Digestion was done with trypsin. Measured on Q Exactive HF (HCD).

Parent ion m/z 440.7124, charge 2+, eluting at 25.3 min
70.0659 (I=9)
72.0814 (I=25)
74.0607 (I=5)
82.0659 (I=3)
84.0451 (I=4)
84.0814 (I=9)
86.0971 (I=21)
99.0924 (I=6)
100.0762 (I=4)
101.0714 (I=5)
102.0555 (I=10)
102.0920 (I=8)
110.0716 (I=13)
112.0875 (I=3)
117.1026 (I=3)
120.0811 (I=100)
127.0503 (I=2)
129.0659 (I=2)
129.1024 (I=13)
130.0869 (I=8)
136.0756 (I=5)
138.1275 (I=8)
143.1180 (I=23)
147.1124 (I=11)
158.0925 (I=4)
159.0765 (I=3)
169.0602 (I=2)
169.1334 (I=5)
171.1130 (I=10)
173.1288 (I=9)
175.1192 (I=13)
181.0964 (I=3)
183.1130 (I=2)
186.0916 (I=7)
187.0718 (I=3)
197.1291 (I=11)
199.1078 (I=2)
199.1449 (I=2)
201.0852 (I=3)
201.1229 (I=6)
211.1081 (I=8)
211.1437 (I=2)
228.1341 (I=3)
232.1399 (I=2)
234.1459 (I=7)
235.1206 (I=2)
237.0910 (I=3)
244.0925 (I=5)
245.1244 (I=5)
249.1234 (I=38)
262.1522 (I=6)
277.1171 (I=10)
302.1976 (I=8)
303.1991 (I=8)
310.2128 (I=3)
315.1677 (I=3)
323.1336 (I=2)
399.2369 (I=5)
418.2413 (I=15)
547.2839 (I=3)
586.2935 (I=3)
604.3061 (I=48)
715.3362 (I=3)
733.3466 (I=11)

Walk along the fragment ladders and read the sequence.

The precursor is at m/z 440.7124, its charge is 2+, and its neutral mass is 879.410 Da.

y series read C-terminus first; origin at water plus a proton (19.018):
y1 175.1192: +156.1014 = R
y2 262.1522: +87.0330 = S
y(n) 418.2413: +156.0891 = a gap (could be R, or G + V, in either order)
y(n) 547.2839: +129.0426 = E
y(n) 604.3061: +57.0222 = G
y(n) 733.3466: +129.0405 = E
Last y ion to whole peptide (MH+): 147.07 = F

Result: FEGE(156.0891 Da)SR, incomplete where a mass is shown.

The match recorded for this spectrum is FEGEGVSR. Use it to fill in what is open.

156.0891: GV, 156.090 by calculation
Whole peptide: calculated 879.409 Da, measured 879.410.

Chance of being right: 0.99
Ion assignments: imm F = 120.0811 | y(6) = 604.3061 | a(2) = 249.1234 | imm V = 72.0814 | y(4) = 418.2413 | y(1) = 175.1192 | y(7) = 733.3466 | imm E = 102.0555 | b(2) = 277.1171 | y(2) = 262.1522 | int. GEG = 244.0925 | y(2)-17 = 245.1244 | imm E-18 = 84.0451 | y(1)-17 = 158.0925 | y(7)-18 = 715.3362 | y(5) = 547.2839 | int. EG = 187.0718 | imm R-17 = 112.0875 | y(6)-18 = 586.2935 | int. EG-28 = 159.0765 | int. EG-18 = 169.0602